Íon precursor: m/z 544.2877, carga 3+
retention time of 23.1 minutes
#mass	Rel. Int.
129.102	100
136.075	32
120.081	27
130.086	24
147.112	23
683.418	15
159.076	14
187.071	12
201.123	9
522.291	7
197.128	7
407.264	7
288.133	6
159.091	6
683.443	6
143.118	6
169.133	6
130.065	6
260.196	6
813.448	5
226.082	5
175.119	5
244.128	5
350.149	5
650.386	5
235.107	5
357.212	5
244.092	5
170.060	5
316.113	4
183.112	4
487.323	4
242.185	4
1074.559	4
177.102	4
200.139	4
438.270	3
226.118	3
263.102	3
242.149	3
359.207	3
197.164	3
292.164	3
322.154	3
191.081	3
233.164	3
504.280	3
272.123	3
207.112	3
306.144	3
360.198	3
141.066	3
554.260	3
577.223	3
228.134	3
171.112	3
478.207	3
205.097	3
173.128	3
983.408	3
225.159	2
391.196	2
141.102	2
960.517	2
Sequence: LKDAENFYKDFLK (high)
Calculated mass: 1629.8403 Da
Mass error: +0.6 ppm
Backbone bonds with an ion: 10 of 12
From protein: Conserved hypothetical thioredoxin protein (KsCSTR_03830, Q1PXU8)
Protein positions: 54-66
Observed mass: 1629.841 Da
Order taken from the database: L1-K2, A4-E5
Peaks accounted for:
* 120.08 = immonium F
* 129.10 = y1-H2O+
* 130.09 = y1-NH3+
* 136.08 = immonium Y
* 147.11 = y1+
* 225.16 = b2-NH3+
* 242.19 = b2+
* 260.20 = y2+
* 316.11 = internal-DAE
* 357.21 = b3+
* 391.20 = internal-KDF
* 407.26 = y3+
* 504.28 = y4-H2O+
* 522.29 = y4+
* 554.26 = internal-FYKD
* 650.39 = y5+
* 813.45 = y6+
* 960.52 = y7+
* 1074.56 = y8+

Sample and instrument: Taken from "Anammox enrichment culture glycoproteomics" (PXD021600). The study's record names Candidatus Kuenenia stuttgartensis and Candidatus Brocadia sapporoensis. Sample details: material: enrichment culture biomass. Digestion enzyme: trypsin. Data were collected with HCD fragmentation on Q Exactive.